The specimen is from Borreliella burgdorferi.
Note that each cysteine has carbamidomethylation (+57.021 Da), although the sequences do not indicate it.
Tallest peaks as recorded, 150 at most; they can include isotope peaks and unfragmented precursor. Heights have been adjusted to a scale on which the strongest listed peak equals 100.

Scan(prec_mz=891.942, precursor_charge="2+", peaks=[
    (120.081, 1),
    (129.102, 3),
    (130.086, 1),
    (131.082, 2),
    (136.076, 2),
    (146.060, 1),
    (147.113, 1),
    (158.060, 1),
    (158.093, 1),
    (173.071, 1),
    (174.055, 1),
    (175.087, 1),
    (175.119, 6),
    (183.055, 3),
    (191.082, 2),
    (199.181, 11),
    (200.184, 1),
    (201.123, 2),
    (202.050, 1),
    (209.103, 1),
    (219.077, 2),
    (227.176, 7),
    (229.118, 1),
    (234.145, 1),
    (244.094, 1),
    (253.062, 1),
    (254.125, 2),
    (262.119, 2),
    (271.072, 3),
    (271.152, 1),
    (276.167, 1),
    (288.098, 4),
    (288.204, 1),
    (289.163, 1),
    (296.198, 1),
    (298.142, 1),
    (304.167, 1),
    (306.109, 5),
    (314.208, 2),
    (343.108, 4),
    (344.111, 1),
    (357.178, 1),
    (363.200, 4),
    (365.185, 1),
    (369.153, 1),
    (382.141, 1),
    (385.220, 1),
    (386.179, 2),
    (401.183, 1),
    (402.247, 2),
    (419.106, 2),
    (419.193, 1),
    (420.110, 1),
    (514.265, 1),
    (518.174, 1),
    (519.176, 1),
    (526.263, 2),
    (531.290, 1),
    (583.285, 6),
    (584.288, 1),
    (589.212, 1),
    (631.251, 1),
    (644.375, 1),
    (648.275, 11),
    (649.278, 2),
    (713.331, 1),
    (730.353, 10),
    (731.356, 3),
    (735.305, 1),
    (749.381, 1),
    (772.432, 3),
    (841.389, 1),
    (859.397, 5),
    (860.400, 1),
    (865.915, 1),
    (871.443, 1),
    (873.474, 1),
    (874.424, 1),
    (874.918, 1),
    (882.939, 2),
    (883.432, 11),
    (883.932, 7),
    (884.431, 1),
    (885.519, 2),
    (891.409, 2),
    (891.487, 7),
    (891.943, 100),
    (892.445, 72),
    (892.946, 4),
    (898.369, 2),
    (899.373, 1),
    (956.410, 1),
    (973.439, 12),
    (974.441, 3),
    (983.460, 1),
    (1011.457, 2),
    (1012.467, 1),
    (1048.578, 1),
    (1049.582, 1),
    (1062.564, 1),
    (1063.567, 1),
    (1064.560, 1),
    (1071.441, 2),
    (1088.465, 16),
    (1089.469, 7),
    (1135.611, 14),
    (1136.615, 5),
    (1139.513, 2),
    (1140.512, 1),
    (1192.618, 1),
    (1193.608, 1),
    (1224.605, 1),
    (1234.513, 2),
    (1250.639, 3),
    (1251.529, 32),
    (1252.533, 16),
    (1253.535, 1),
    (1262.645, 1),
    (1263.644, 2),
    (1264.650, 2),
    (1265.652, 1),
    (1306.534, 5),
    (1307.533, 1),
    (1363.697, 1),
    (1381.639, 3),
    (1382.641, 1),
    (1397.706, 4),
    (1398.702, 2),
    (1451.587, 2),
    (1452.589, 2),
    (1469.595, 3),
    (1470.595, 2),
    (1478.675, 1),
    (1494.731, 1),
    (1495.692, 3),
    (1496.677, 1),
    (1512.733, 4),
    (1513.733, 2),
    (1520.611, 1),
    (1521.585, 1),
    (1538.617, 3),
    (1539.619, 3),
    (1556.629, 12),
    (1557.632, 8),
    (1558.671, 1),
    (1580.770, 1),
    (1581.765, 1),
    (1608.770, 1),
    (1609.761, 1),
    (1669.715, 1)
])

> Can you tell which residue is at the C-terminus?
R, that is, arginine.

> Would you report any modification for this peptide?
Yes. The peptide carries the following: deamidation on N5.

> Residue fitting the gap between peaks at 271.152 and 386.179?
The residue mass of aspartate (D) is 115.027, which matches the gap of 115.027.

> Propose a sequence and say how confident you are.
NRDFN(deam)SYIQLENLR
Reliability: 99%

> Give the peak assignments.
175.119 = y1 | 288.204 = y2 | 402.247 = y3 | 531.290 = y4 | 644.375 = y5 | 772.432 = y6 | 885.519 = y7 | 1048.578 = y8 | 1135.611 = y9 | 1250.639 = y10 | 1397.706 = y11 | 1512.733 = y12 | 271.152 = b2 | 386.179 = b3 | 648.275 = b5 | 735.305 = b6 | 898.369 = b7 | 1011.457 = b8 | 1139.513 = b9 | 1381.639 = b11 | 1495.692 = b12 | 1608.770 = b13 | 158.093 = y1-NH3 | 385.220 = y3-NH3 | 514.265 = y4-NH3 | 1494.731 = y12-H2O | 254.125 = b2-NH3 | 369.153 = b3-NH3 | 631.251 = b5-NH3 | 983.460 = a8 | 1580.770 = a13 | 882.939 = precursor-H2O 2+ | 883.432 = precursor-NH3 2+ | 891.943 = precursor 2+ | 357.178 = int(LEN) | 120.081 = immonium F | 136.076 = immonium Y | 649.278 = b5 M+1 | 883.932 = precursor-NH3 2+ M+1 | 884.431 = precursor-NH3 2+ M+2 | 892.445 = precursor 2+ M+1 | 892.946 = precursor 2+ M+2 | 899.373 = b7 M+1 | 1012.467 = b8 M+1 | 1049.582 = y8 M+1 | 1136.615 = y9 M+1 | 1140.512 = b9 M+1 | 1382.641 = b11 M+1 | 1398.702 = y11 M+1 | 1496.677 = b12 M+1 | 1513.733 = y12 M+1 | 1581.765 = a13 M+1 | 1609.761 = b13 M+1

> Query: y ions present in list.
y1, y2, y3, y4, y5, y6, y7, y8, y9, y10, y11 and y12.

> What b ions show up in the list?
b2, b3, b5, b6, b7, b8, b9, b11, b12 and b13.

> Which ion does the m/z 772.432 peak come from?
The ion y6 gives the peak at m/z 772.432; it corresponds to the last 6 residues (QLENLR), charge 1+.